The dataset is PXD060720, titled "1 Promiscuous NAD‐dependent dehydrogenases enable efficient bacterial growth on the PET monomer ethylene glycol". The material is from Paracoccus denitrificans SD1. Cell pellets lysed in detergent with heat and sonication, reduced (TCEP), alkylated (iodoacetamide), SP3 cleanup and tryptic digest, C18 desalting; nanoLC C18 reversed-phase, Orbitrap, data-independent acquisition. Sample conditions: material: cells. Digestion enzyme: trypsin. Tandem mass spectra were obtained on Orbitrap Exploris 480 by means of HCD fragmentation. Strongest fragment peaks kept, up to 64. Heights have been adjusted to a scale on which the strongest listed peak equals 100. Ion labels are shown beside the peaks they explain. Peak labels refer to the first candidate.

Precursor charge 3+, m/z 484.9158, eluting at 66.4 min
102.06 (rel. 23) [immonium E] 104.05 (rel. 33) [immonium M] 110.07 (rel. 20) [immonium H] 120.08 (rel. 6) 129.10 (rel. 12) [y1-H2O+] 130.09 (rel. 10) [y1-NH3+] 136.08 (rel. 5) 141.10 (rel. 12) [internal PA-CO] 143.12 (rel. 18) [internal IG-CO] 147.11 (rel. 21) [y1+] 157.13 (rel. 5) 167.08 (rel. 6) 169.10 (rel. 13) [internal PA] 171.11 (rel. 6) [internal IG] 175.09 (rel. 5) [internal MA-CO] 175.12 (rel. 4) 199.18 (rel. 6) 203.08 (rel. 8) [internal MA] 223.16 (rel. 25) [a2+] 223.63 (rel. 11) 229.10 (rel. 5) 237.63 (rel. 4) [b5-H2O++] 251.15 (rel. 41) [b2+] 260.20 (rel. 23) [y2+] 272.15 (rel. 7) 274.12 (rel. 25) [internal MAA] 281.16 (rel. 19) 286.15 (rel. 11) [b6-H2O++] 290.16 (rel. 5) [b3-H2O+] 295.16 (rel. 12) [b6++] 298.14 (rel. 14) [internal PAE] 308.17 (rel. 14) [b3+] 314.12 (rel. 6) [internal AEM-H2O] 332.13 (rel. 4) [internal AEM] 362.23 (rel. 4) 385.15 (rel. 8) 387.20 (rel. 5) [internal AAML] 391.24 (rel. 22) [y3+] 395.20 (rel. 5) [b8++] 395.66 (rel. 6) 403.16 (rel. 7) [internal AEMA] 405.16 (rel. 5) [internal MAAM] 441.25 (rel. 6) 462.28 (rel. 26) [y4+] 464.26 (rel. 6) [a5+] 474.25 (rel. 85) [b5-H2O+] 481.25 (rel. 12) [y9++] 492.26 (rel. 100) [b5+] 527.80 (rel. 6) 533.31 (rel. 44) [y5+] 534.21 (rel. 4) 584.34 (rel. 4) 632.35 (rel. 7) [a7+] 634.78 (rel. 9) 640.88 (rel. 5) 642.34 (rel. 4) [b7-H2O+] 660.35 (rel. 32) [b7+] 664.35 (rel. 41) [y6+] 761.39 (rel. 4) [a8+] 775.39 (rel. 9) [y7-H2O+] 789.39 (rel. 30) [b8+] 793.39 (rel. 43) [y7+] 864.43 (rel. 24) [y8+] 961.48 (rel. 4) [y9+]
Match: HIGPSPAEMAAMLK 0.99
Elemental formula: C63H105N17O18S2
Calculated mass: 1451.7265 Da
Explained intensity: 87%
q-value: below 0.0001
Source protein: Glycine dehydrogenase (decarboxylating) (gcvP, A1B4J2)